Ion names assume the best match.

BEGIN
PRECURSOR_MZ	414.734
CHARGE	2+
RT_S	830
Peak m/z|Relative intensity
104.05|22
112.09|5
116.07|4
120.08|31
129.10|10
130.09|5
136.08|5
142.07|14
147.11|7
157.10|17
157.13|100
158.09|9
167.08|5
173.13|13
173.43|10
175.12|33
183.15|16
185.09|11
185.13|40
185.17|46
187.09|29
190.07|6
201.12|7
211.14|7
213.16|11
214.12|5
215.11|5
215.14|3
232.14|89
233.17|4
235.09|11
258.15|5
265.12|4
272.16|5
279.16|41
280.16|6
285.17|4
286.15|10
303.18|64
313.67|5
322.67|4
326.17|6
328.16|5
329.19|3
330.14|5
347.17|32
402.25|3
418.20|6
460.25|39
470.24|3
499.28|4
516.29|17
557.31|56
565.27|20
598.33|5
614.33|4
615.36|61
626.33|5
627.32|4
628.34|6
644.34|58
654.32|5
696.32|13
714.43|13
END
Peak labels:
y1 +R: 175.12
y2 +G: 232.14
y3 +D: 347.17
y4 +L: 460.25
y5 +P: 557.31
y5^2: 279.16
y6 +S: 644.34
y6^2: 322.67
b2 +AL: 185.13
b3 +S: 272.16
y1-NH3: 158.09
y2-NH3: 215.11
y3-NH3: 330.14
y6-H2O: 626.33
y6-NH3: 627.32
y6-H2O^2: 313.67
a2: 157.13
int(SP-CO): 157.10
int(SP-H2O): 167.08
int(LS-CO): 173.13
int(PL-CO): 183.15
int(SP): 185.09
int(LS): 201.12
int(PL): 211.14
int(PLD): 326.17
imm. R-NH3: 112.09
Call: ALSPLDGR, very strong
Calculated mass: 827.4501 Da
Measured neutral mass: 827.453 Da
Residues the ladder does not order: A1-L2

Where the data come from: The biological source of the sample is Arabidopsis thaliana. Conditions of this sample: strain: T87 cell line; material: cultured cells; genotype: stably expressing 3xFLAG-10xHis-NRPE1 and GFP; extract: anti-FLAG affinity purified Pol V complex; medium: JPL3 medium. Enzyme used for proteolysis: trypsin. Tandem mass spectra were obtained on Q Exactive by means of HCD fragmentation.